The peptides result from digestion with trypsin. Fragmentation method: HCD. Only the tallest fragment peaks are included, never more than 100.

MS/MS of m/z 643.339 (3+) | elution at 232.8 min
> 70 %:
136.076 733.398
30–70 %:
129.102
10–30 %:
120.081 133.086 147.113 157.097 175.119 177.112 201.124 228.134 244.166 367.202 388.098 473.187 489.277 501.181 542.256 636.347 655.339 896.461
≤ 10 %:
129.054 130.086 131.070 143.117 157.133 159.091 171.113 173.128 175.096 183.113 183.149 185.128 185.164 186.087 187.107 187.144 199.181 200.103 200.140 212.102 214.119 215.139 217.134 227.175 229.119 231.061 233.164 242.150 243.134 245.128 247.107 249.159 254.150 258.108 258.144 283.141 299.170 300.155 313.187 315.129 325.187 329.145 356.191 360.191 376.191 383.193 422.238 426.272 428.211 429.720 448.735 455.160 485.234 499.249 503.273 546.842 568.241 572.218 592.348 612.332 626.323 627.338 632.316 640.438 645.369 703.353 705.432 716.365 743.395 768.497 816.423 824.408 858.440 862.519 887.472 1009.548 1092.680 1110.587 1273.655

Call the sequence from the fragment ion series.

The 3+ precursor ion, m/z 643.339, has neutral mass 1926.995 Da.

Reading the y ions from the C-terminus, with water plus a proton (19.018) as the start:
y1 175.119: +156.101 = R
y3 376.191: +201.072 = a gap consistent with N + S
y4 489.277: +113.086 = L/I
y5 636.347: +147.070 = F
y6 733.398: +97.051 = P
y7 896.461: +163.063 = Y
y8 1009.548: +113.087 = L/I
y9 1110.587: +101.039 = T
y10 1273.655: +163.068 = Y
Beyond the last y ion, up to the whole peptide (MH+): 654.35 = a gap, not read here

b fragments, read from the N-terminus, starting with one proton (1.007):
b? 157.097: +156.090 = a gap consistent with R, or G + V
b? 228.134: +71.037 = A
b? 356.191: +128.057 = Q
b? 485.234: +129.043 = E
b? 542.256: +57.022 = G
b? 655.339: +113.083 = L/I

These singly charged ions give only part of the sequence: <gap 156.090>AQEGLYTLYPFL<gap 201.072>R. L stands for leucine or isoleucine, which have the same mass.

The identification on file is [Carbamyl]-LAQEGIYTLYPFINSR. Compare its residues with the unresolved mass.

Gap 156.090 -> [Carbamyl]-L (156.090)
Gap 201.072 -> NS (201.075)
Its calculated mass is 1926.984 Da, and the precursor gives 1926.995.

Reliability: good, 90%
Marked peaks: [(733.40, "y6"), (136.08, "imm(Y)"), (129.10, "a1"), (157.10, "b1"), (367.20, "y6++"), (896.46, "y7"), (120.08, "imm(F)"), (542.26, "b5"), (636.35, "y5"), (655.34, "b6"), (489.28, "y4"), (228.13, "b2"), (175.12, "y1"), (200.10, "int AQ"), (245.13, "int PF"), (217.13, "int PF-CO"), (1009.55, "y8"), (485.23, "b4"), (1273.66, "y10"), (376.19, "y3"), (1110.59, "y9"), (171.11, "int GI"), (215.14, "int TL"), (187.14, "int TL-CO"), (315.13, "int QEG"), (329.15, "int AQE"), (143.12, "int GI-CO"), (258.11, "int QE"), (356.19, "b3"), (300.16, "int EGI"), (448.74, "y7++"), (428.21, "int QEGI"), (716.37, "y6-NH3"), (200.14, "a2")]